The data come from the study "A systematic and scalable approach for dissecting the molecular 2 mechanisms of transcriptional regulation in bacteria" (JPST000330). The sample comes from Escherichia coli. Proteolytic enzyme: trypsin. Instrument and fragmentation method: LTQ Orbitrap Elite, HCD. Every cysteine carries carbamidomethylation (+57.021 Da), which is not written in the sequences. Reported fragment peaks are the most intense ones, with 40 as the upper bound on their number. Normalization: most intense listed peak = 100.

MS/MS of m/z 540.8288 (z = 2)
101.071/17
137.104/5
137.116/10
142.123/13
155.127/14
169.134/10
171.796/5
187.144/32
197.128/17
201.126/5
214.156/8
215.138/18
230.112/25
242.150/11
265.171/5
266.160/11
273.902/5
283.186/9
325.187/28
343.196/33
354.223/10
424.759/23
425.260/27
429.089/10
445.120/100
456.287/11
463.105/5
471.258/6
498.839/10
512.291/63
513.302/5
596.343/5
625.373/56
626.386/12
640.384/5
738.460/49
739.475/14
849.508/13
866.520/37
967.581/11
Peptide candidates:
1) LTQLISAAQK(+8.01) (secure, 99%)
Theoretical neutral mass: 1079.6430 Da
Mass error: +0.0 ppm
Share of listed intensity explained: 68%
Bonds covered: 8 of 9
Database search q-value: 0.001
Taxon: Escherichia coli
Stretches of unproven order: L1-T2
Peaks accounted for: 512.291: y5, 625.373: y6, 738.460: y7, 866.520: y8, 343.196: b3, 187.144: a2, 325.187: b3-H2O, 425.260: y4, 230.112: int. TQ, 424.759: y8-H2O(2+), 215.138: b2, 197.128: b2-H2O, 101.071: Imm-Q, 155.127: y1, 456.287: b4, 266.160: y2-NH3, 242.150: int. QL, 354.223: y3, 137.116: y1-H2O, 283.186: y2, 214.156: int. QL-CO, 201.126: int. IS